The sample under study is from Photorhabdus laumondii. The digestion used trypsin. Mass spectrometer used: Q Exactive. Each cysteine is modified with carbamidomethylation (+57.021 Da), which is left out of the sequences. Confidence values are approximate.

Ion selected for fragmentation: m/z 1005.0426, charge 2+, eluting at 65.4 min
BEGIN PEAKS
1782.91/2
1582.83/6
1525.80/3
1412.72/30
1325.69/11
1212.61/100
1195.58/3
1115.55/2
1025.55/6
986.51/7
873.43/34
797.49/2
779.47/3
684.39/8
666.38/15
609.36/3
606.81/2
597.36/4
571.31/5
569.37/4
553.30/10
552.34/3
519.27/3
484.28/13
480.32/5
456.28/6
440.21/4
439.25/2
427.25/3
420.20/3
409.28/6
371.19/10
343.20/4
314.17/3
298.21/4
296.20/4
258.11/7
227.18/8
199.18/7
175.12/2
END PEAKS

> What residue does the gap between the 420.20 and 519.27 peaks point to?
The distance between the peaks is 99.07, which fits the residue mass of valine (V), 99.07.

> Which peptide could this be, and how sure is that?
IIAEGISLPEIPQEVMNR
Conf.: firm

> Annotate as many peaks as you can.
y1 (175.12), y3 (420.20), y4 (519.27), y7 (873.43), y8 (986.51), y9 (1115.55), y10 (1212.61), y10²⁺ (606.81), y11 (1325.69), y12 (1412.72), y13 (1525.80), y14 (1582.83), y16 (1782.91), b2 (227.18), b3 (298.21), b4 (427.25), b5 (484.28), b6 (597.36), b7 (684.39), y10-NH3 (1195.58), b7-H2O (666.38), b8-H2O (779.47), a2 (199.18), a5 (456.28), a6 (569.37), QE internal (258.11), IAE internal (314.17), IAEG internal (371.19)

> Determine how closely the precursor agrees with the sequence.
From the calculated m/z, 1005.0404, an error of +2.2 ppm follows.

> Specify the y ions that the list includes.
y1, y3, y4, y7, y8, y9, y10, y11, y12, y13, y14 and y16.